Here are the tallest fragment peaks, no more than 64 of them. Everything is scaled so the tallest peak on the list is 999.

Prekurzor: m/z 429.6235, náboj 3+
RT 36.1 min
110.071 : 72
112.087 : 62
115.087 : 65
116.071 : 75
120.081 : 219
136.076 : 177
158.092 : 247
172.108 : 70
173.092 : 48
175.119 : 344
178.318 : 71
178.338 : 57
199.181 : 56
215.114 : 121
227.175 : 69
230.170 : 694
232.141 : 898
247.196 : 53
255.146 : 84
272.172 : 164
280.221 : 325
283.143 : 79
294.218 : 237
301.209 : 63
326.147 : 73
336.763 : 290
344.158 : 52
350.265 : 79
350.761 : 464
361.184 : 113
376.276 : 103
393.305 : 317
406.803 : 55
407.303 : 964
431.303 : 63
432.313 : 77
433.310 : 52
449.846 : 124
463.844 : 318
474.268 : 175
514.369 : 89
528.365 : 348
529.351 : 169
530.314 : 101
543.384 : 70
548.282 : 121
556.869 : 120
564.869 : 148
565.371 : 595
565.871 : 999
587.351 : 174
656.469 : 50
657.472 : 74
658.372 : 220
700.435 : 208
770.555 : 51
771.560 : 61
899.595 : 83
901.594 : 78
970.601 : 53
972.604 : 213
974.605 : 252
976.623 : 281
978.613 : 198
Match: (tmt)-K(tmt)LLIEGR, probability 80% or (tmt)-K(tmt)ILLEGR, probability 20%
Precursor neutral mass: 1285.849 Da
Annotated peaks (top candidate): 112.087 (R-NH3 immonium) | 158.092 (y1-NH3) | 175.119 (y1) | 215.114 (y2-NH3) | 230.170 (tag ion) | 232.141 (y2) | 294.218 (b1^2) | 344.158 (y3-NH3) | 350.761 (b2^2) | 361.184 (y3) | 407.303 (b3^2) | 463.844 (b4^2) | 474.268 (y4) | 528.365 (b5^2) | 587.351 (y5) | 700.435 (y6)

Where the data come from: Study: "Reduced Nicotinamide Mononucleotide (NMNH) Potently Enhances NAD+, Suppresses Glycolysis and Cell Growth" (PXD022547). This sample is of Homo sapiens origin. Recorded for this sample: material: cultured cells. Proteolysis was carried out with trypsin. The peptide ions were fragmented by HCD; the mass spectrometer was Orbitrap Fusion Lumos.